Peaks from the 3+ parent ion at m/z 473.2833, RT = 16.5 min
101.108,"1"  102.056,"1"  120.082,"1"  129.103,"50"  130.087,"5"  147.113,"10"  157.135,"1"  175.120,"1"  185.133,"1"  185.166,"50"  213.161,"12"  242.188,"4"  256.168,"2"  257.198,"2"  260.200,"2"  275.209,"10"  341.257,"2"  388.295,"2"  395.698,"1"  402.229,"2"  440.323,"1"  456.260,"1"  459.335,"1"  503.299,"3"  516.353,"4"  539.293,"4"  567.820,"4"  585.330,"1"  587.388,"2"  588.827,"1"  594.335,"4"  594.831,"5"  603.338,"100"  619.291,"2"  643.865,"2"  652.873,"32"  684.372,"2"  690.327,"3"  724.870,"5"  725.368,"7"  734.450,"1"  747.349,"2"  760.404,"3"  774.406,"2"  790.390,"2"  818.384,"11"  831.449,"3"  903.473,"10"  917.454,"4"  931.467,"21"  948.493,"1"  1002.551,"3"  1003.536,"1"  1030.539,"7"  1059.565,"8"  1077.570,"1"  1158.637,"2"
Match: LVAERDFAGAIKK 0.90
PTMs: none; Elemental formula: C64H108N18O18; Precursor error: +13.5 ppm; Explained intensity: 74%; Backbone bonds with an ion: 11 of 12; Observed mass: 1416.828 Da
Annotation:
101.11 → Imm-K
102.06 → Imm-E
120.08 → Imm-F
129.10 → y1-H2O
130.09 → y1-NH3
147.11 → y1
185.17 → a2
213.16 → b2
242.19 → internal IK
257.20 → y2-H2O
275.21 → y2
388.30 → y3
456.26 → internal VAER
459.34 → y4
503.30 → y9^2
516.35 → y5
567.82 → y10^2
587.39 → y6
594.34 → y11-H2O^2
594.83 → y11-NH3^2
603.34 → y11^2
643.87 → y12-H2O^2
652.87 → y12^2
684.37 → b6
1030.54 → b10

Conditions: Species of origin: Desulfofundulus sp. TPOSR. Conditions of this sample: strain: TPOSR (DSM 110707); genome: GCF_011393055.1; material: cells; treatment: methanol (20 mM) as electron donor; time: mid-exponential phase. The proteins were cleaved with trypsin. Run on Orbitrap Exploris 480, fragmented with HCD.